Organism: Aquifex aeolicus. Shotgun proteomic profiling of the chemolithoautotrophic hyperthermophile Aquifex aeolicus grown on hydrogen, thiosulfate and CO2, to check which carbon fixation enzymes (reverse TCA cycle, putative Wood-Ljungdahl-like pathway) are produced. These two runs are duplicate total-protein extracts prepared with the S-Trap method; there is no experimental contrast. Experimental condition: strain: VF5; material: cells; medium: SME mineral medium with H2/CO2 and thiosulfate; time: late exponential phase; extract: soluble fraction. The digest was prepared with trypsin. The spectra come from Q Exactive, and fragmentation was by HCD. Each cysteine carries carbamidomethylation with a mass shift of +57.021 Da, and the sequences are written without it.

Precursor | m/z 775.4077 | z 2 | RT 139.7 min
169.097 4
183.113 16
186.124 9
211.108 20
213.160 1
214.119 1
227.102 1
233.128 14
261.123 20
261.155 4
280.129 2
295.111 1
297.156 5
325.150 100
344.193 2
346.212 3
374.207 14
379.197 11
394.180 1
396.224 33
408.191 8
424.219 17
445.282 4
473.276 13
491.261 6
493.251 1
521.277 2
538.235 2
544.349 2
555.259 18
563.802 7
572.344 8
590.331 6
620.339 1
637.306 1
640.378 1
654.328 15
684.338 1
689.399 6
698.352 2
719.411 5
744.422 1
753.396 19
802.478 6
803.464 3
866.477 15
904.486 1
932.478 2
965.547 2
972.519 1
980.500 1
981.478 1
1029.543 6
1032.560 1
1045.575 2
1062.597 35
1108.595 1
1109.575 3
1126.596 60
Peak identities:
261.155 → y2 +NK
408.191 → y3 +M(+15.99)
555.259 → y4 +F
654.328 → y5 +V
753.396 → y6 +V
866.477 → y7 +I
1029.543 → y8 +Y
1126.596 → y9 +P
563.802 → y9++
211.108 → b2 +(-17.03)-QV
325.150 → b3 +N
424.219 → b4 +V
684.338 → b6 +PY
344.193 → y3-CH4SO
491.261 → y4-CH4SO
538.235 → y4-NH3
590.331 → y5-CH4SO
637.306 → y5-NH3
689.399 → y6-CH4SO
802.478 → y7-CH4SO
965.547 → y8-CH4SO
1062.597 → y9-CH4SO
1109.575 → y9-NH3
183.113 → a2
297.156 → a3
396.224 → a4
186.124 → VN-CO internal
213.160 → IV internal
214.119 → VN internal
233.128 → PY-CO internal
261.123 → PY internal
295.111 → FM(+15.99) internal
346.212 → VVF internal
374.207 → PYI internal
394.180 → VFM(+15.99) internal
473.276 → VPYI internal
493.251 → VVFM(+15.99) internal
572.344 → PYIVV internal
719.411 → PYIVVF internal
Peptide matches: {"(-17.03)-QVNVPYIVVFM(+15.99)NK": 0.99}
Elemental formula: C73H112N16O19S; Precursor mass error: -0.1 ppm; Matched intensity: 92%; Backbone bonds with an ion: 10 of 12; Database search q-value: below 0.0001; Protein match: Elongation factor Tu (tufA, O66429); Protein positions: 129-141; Neutral mass: 1548.801 Da